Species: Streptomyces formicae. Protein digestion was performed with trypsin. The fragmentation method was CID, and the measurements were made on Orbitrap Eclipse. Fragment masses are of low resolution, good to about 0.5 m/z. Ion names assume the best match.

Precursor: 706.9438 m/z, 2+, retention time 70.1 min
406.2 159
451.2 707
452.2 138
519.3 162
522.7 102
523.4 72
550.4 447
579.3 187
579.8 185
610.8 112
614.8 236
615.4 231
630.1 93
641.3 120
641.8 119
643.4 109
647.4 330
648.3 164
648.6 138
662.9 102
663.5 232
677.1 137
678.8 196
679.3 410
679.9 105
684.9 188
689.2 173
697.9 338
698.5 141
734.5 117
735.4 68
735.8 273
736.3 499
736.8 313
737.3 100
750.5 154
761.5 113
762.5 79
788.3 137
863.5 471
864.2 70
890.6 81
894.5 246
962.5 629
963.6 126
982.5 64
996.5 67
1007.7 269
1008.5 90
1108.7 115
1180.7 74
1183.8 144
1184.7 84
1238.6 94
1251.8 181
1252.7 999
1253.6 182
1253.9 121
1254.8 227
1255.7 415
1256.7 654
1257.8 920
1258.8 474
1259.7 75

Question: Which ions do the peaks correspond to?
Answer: 451.2 is y(1) | 962.5 is b(6) | 863.5 is b(5) | 550.4 is y(2) | 679.3 is b(3) | 697.9 is prec-H2O++ | 1007.7 is y(6) | 894.5 is y(5) | 663.5 is y(3) | 519.3 is b(2) | 406.2 is b(1) | 750.5 is b(4) | 452.2 is y(1) isotope | 963.6 is b(6) isotope | 734.5 is y(4) | 1008.5 is y(6) isotope | 735.4 is y(4) isotope

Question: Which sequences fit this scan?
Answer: [TMTpro]-TLC[Carbamidomethyl]ALVK[TMTpro] [99%]

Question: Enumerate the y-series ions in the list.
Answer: y1, y2, y3, y4, y5 and y6.

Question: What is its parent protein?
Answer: Low molecular weight antigen MTB12-like C-terminal domain-containing protein (KY5_1647c, A0A291Q5A2), residues 202 to 208.